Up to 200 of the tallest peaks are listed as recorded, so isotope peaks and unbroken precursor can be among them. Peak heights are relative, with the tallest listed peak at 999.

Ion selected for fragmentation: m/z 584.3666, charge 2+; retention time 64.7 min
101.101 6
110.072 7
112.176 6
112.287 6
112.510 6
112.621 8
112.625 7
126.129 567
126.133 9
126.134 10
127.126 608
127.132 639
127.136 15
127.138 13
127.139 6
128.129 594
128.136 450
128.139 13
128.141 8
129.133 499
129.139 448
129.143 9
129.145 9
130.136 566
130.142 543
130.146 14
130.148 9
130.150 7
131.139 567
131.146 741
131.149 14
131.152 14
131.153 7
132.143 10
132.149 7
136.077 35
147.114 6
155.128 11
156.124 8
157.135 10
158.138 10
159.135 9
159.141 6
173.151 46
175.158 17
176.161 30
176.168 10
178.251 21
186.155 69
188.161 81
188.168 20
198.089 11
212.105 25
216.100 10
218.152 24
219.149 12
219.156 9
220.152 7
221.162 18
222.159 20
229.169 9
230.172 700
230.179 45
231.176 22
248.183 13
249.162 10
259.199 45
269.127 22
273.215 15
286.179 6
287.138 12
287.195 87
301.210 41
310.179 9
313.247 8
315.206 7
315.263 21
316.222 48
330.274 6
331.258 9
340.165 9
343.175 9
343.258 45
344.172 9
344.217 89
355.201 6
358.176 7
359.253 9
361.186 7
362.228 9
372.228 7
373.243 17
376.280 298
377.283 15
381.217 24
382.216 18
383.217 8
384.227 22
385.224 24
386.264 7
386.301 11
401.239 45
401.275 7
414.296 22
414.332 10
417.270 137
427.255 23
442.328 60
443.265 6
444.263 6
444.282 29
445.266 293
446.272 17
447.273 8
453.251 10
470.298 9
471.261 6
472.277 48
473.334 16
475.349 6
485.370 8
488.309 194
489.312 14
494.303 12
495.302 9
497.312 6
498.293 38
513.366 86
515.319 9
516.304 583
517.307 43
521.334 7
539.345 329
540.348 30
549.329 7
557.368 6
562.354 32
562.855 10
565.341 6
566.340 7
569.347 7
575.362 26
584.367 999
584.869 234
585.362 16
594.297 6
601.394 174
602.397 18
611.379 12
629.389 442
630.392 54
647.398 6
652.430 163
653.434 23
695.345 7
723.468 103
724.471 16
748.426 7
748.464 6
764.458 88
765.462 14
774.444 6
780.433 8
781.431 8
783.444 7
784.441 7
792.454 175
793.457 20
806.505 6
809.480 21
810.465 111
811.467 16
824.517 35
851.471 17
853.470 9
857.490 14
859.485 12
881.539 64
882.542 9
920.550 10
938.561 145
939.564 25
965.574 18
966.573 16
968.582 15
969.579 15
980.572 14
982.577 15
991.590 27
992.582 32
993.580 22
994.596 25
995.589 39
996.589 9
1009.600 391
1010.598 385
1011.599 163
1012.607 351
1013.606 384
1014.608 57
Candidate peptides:
1. [TMT6plex]-GGTALYK[TMT6plex] (0.99)
Elemental formula: C48[13C]8H92N10[15N]2O14
Mass error: +10.4 ppm
Explained intensity: 75%
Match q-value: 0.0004
Organism: Desulfitobacterium hafniense
Peak assignments: {"126.129": "tag reporter", "126.133": "tag reporter", "126.134": "tag reporter", "127.126": "tag reporter", "127.132": "tag reporter", "127.136": "tag reporter", "127.138": "tag reporter", "127.139": "tag reporter", "128.129": "tag reporter", "128.136": "tag reporter", "128.139": "tag reporter", "128.141": "tag reporter", "129.133": "tag reporter", "129.139": "tag reporter", "129.143": "tag reporter", "129.145": "tag reporter", "130.136": "tag reporter", "130.142": "tag reporter", "130.146": "tag reporter", "130.148": "tag reporter", "131.139": "tag reporter", "131.146": "tag reporter", "131.149": "tag reporter", "131.152": "tag reporter", "136.077": "immonium Y", "230.172": "tag ion", "231.176": "tag ion+i", "259.199": "a1", "286.179": "internal TAL", "287.195": "b1", "316.222": "a2", "344.217": "b2", "359.253": "y1-NH3", "376.280": "y1", "377.283": "y1+i", "417.270": "a3", "427.255": "b3-H2O", "445.266": "b3", "446.272": "b3+i", "447.273": "b3+2i", "488.309": "a4", "489.312": "a4+i", "498.293": "b4-H2O", "516.304": "b4", "517.307": "b4+i", "521.334": "y2-H2O", "539.345": "y2", "540.348": "y2+i", "575.362": "precursor-H2O^2", "584.367": "precursor^2", "584.869": "precursor^2+i", "601.394": "a5", "602.397": "a5+i", "611.379": "b5-H2O", "629.389": "b5", "630.392": "b5+i", "652.430": "y3", "653.434": "y3+i", "723.468": "y4", "724.471": "y4+i", "764.458": "a6", "765.462": "a6+i", "774.444": "b6-H2O", "792.454": "b6", "793.457": "b6+i", "806.505": "y5-H2O", "824.517": "y5", "881.539": "y6", "882.542": "y6+i"}

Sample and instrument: Taxon: Desulfitobacterium hafniense DCB-2. Conditions of this sample: strain: DCB-2; material: cells; extract: OFF-Gel peptide fraction; fraction: 12. Peptides were generated by digestion with trypsin. MS2 spectra: HCD, acquired on Orbitrap Fusion Lumos.